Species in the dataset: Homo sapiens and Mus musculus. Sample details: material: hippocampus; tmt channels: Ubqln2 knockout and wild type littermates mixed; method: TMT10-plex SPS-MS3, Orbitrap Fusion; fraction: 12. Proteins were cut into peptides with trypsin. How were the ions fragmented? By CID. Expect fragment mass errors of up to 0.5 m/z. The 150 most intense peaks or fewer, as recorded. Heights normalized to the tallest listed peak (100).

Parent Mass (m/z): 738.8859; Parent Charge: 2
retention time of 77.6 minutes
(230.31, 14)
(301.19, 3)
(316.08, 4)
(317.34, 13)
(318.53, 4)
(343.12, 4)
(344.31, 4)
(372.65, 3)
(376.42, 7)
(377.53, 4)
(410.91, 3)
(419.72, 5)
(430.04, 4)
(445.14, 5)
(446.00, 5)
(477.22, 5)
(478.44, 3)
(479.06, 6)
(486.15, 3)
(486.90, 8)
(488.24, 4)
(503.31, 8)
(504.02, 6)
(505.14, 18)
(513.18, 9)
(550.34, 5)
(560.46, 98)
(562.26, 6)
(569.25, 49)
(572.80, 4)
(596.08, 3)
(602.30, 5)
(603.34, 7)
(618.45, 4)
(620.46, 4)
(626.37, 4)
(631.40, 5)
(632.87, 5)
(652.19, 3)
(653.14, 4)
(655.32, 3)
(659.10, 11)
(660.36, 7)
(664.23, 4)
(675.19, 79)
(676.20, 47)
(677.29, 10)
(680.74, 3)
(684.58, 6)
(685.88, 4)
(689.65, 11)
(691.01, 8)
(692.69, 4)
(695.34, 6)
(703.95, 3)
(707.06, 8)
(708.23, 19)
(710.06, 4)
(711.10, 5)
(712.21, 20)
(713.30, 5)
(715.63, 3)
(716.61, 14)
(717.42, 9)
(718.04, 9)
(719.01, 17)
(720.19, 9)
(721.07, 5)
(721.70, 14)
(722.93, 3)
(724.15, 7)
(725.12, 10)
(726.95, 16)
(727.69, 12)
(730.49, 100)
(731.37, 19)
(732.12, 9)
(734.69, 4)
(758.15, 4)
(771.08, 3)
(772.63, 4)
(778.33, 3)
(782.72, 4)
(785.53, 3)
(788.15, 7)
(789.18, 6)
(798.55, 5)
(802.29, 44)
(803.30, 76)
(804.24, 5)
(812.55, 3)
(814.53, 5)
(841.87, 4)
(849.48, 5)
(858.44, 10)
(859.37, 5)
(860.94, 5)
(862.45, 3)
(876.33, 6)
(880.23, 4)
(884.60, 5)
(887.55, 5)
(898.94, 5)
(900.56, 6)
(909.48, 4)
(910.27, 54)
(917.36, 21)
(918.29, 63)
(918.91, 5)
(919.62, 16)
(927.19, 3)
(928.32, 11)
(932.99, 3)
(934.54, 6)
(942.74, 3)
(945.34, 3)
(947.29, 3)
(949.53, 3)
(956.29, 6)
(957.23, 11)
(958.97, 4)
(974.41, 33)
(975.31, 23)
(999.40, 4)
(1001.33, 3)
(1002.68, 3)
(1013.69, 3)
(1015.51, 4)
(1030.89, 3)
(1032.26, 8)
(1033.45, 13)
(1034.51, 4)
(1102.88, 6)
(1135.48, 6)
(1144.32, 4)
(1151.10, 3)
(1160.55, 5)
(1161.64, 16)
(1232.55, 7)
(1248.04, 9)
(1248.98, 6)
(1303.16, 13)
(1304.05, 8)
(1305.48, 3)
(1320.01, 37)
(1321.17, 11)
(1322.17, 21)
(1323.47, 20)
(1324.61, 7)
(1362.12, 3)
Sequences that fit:
1. [TMT6plex]-SQDDISVWAAR	99%
Formula: C61[13C]4H102N17[15N]O21; Monoisotopic mass: 1475.7571 Da; Matched intensity: 14%; Bonds covered: 5 of 10; Precursor neutral mass: 1475.757 Da; Order taken from the database: S1-Q2, I5-S6, W8-R11
Peak labels: {"503.31": "y_4", "602.30": "y_5", "802.29": "y_7", "917.36": "y_8", "1032.26": "y_9", "445.14": "b_2", "675.19": "b_4", "974.41": "b_7", "486.15": "y_4-NH3", "975.31": "b_7 iso1"}